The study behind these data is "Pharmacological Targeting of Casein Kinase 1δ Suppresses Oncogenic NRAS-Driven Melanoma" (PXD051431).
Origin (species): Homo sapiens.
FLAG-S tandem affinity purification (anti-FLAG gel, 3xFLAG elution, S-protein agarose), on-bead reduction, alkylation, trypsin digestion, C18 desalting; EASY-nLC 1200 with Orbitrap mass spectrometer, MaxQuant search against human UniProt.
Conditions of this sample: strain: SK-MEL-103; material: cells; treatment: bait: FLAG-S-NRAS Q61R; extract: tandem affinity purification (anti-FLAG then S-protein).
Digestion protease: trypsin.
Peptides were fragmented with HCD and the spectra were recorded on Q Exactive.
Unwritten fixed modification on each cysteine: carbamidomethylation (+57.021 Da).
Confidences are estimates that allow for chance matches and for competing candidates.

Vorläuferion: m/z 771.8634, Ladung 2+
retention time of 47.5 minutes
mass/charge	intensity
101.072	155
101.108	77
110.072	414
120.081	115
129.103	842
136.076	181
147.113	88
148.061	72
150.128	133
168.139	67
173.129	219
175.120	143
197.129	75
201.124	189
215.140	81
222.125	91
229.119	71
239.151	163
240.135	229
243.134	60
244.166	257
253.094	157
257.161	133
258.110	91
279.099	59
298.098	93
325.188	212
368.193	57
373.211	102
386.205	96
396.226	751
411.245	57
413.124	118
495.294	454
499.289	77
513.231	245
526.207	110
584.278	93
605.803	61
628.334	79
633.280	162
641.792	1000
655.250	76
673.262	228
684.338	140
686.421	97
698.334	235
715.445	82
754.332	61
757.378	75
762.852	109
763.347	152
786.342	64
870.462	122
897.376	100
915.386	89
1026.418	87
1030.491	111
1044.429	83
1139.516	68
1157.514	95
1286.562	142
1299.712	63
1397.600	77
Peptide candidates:
1. KQELEEICHDLE	99%
Modified residues: only the fixed ones; Monoisotopic mass: 1541.7032 Da; Precursor error: +5.9 ppm; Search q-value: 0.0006; Taxon: Homo sapiens; Residues the ladder does not order: K1-Q2
Peak identities:
* 101.072 = immonium Q
* 101.108 = a1
* 110.072 = immonium H
* 148.061 = y1
* 201.124 = internal DL-CO
* 229.119 = internal DL
* 239.151 = b2-H2O
* 240.135 = b2-NH3
* 243.134 = y2-H2O
* 253.094 = internal HD
* 257.161 = b2
* 258.110 = internal QE
* 298.098 = internal CH
* 368.193 = b3-H2O
* 386.205 = b3
* 413.124 = internal CHD
* 499.289 = b4
* 513.231 = y4
* 526.207 = internal ICHD
* 584.278 = b9++
* 628.334 = b5
* 633.280 = b10-NH3++
* 641.792 = b10++
* 655.250 = y5-H2O
* 673.262 = y5
* 698.334 = b11++
* 757.378 = b6
* 762.852 = precursor-H2O++
* 763.347 = precursor-NH3++
* 786.342 = y6
* 870.462 = b7
* 897.376 = y7-H2O
* 915.386 = y7
* 1026.418 = y8-H2O
* 1030.491 = b8
* 1044.429 = y8
* 1139.516 = y9-H2O
* 1157.514 = y9
* 1286.562 = y10
* 1397.600 = y11-NH3